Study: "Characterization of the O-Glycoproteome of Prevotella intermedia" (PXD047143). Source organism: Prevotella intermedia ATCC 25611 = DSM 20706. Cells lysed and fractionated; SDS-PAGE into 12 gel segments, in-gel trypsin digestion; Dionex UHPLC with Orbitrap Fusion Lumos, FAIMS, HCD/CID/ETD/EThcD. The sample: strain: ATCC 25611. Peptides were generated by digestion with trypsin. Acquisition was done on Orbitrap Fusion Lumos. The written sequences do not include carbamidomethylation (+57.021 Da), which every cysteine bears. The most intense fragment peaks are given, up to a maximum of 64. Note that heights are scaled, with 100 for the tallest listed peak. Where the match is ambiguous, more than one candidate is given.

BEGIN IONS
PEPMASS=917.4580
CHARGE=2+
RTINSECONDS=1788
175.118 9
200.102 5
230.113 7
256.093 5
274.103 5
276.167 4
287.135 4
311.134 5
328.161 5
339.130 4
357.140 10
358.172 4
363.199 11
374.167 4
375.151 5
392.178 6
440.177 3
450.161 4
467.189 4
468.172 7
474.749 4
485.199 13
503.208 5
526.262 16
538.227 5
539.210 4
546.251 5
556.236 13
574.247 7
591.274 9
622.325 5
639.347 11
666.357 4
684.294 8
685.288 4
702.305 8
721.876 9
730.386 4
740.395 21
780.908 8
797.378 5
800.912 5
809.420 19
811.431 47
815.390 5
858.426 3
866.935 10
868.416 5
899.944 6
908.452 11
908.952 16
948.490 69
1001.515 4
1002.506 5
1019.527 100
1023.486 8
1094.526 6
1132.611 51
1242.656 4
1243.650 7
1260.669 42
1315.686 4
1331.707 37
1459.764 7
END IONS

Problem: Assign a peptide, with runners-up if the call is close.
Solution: TN(deam)GTQAQIAHATLYSTR, probability 99%

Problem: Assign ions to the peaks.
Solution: 175.12 [y1]; 200.10 [int. QA]; 230.11 [int. TQ]; 256.09 [b3-H2O]; 274.10 [b3]; 276.17 [y2]; 287.14 [int. GTQ]; 328.16 [int. QAQ]; 357.14 [b4-H2O]; 358.17 [int. GTQA]; 363.20 [y3]; 375.15 [b4]; 474.75 [y8^2]; 485.20 [b5-H2O]; 503.21 [b5]; 526.26 [y4]; 546.25 [a6]; 556.24 [b6-H2O]; 574.25 [b6]; 622.33 [y5-NH3]; 639.35 [y5]; 666.36 [y12^2]; 684.29 [b7-H2O]; 702.31 [b7]; 721.88 [y13-NH3^2]; 730.39 [y13^2]; 740.40 [y6]; 780.91 [y14^2]; 797.38 [b8-H2O]; 800.91 [y15-NH3^2]; 809.42 [y15^2]; 811.43 [y7]; 815.39 [b8]; 858.43 [y16-NH3^2]; 866.94 [y16^2]; 868.42 [b9-H2O]; 908.45 [precursor-H2O^2]; 908.95 [precursor-NH3^2]; 948.49 [y8]; 1001.52 [y9-H2O]; 1002.51 [y9-NH3]; 1019.53 [y9]; 1023.49 [b10]; 1094.53 [b11]; 1132.61 [y10]; 1242.66 [y11-H2O]; 1243.65 [y11-NH3]; 1260.67 [y11]; 1331.71 [y12]; 1459.76 [y13]

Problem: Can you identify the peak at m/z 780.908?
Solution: The signal at m/z 780.908 is annotated y14^2: the last 14 residues (TQAQIAHATLYSTR), charge 2+.

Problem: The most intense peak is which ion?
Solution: It is y9 at m/z 1019.527: the last 9 residues (AHATLYSTR), charge 1+.

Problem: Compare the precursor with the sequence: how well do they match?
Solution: m/z (calc) = 917.4581; error = -0.1 ppm.